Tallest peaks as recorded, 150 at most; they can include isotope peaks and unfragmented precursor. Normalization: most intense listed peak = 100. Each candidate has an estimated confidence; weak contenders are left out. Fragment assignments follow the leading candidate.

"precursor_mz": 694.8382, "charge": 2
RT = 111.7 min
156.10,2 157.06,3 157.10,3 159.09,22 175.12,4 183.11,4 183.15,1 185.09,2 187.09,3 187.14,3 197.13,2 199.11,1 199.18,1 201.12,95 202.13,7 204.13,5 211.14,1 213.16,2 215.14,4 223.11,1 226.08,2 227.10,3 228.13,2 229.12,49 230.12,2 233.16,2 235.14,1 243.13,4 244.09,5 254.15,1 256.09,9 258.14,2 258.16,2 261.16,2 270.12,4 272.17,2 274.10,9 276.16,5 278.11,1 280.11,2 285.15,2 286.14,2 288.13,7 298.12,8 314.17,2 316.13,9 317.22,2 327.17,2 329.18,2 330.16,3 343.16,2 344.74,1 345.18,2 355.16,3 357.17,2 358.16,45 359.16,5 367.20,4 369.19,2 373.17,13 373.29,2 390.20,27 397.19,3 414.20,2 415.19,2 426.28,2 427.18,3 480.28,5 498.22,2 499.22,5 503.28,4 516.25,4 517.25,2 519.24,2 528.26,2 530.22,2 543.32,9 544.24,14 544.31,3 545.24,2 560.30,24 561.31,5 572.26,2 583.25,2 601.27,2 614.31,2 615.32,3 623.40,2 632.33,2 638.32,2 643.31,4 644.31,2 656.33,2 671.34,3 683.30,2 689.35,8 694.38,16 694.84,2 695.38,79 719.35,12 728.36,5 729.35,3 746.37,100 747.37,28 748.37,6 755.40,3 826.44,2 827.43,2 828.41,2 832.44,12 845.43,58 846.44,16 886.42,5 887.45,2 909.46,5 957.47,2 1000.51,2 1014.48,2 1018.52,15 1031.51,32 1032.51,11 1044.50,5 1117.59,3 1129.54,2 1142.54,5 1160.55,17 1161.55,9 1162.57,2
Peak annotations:
746.37 y7
201.12 a2
845.43 y8
229.12 b2
358.16 b3
1031.51 y9
747.37 y7 iso1
390.20 y3
560.30 y5
159.09 immonium W
1160.55 y10
846.44 y8 iso1
544.24 b4
373.17 y3-NH3
1032.51 y9 iso1
316.13 int. EW
1161.55 y10 iso1
689.35 y6
298.12 int. EW-H2O
288.13 int. EW-CO
202.13 a2 iso1
748.37 y7 iso2
276.16 y2
728.36 y7-H2O
359.16 b3 iso1
244.09 int. NE
561.31 y5 iso1
1142.54 y10-H2O
503.28 y4
516.25 a4
243.13 int. IE
215.14 int. IE-CO
643.31 b5
615.32 a5
671.34 y6-H2O
330.16 a3
157.10 int. VG
729.35 y7-NH3
286.14 int. VGE
345.18 y6 2+
343.16 int. VGEG
230.12 b2 iso1
827.43 y8-H2O
545.24 b4 iso1
644.31 b5 iso1
285.15 int. GIN
258.14 y2-H2O
828.41 y8-NH3
414.20 int. EGIN
517.25 a4 iso1
228.13 int. IN
226.08 int. NE-H2O
Candidate: DIEWVGEGINEK [99%]
Elemental formula: C61H93N15O22
Mass error: -0.1 ppm
Cleavages seen: 9 of 11
Protein match: GDP-mannose 4,6-dehydratase (rfbD, O67175)
Residues: 267-278
Taxon: Aquifex aeolicus
Cleavage: one end was not made by the enzyme

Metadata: Origin (species): Aquifex aeolicus. The sample: strain: VF5; material: cells; medium: SME mineral medium with thiosulfate under H2/CO2; time: late exponential phase; extract: total protein extract (5% SDS), S-Trap digestion. Digestion was done with trypsin. For these measurements the instrument was Q Exactive and fragmentation was done by HCD.